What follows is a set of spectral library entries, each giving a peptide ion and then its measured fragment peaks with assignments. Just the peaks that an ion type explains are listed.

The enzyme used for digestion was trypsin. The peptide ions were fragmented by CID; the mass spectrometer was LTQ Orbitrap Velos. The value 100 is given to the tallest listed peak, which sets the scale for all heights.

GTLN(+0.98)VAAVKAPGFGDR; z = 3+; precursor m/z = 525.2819
254.149 9 b3-H2O
299.207 5 internal AVK
324.658 100 y6++
347.166 3 y3
360.176 17 y7++
369.176 2 b4-H2O
370.245 2 internal AAVK
387.186 6 b4
419.245 2 b9-H2O++
424.224 30 y8++
428.250 8 b9++
454.763 12 b10-H2O++
463.768 30 b10++
468.244 8 b5-H2O
472.592 16 y14+++
473.758 26 y9++
486.255 29 b5
494.235 4 y4
509.277 36 y10++
512.295 3 b11++
539.282 4 b6-H2O
544.795 79 y11++
551.257 6 y5
557.293 13 b6
594.329 16 y12++
610.318 3 b7-H2O
614.343 3 b13++
628.329 8 b7
648.308 37 y6
651.842 53 y13++
691.360 1 b15-H2O++
708.385 84 y14++
719.346 15 y7
727.397 14 b8
855.492 4 b9
908.520 1 b10-H2O
926.529 31 b10
Estimated confidence: 0.99

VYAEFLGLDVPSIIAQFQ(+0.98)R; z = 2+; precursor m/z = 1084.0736
451.229 3 y3
579.284 6 y4
610.281 3 b5
650.323 16 y5
723.371 11 b6
763.409 15 y6
780.389 6 b7
875.471 2 b8-H2O
876.495 3 y7
893.475 20 b8
944.005 3 y17-H2O++
944.505 5 y17-NH3++
990.488 4 b9-H2O
1008.504 26 b9
1060.578 100 y9
1107.570 35 b10
1159.646 17 y10
1274.671 27 y11
1387.753 8 y12
1404.728 6 b13
1444.776 24 y13
1517.813 8 b14
1518.826 8 b14 iso1
1557.859 7 y14
Estimated confidence: 0.90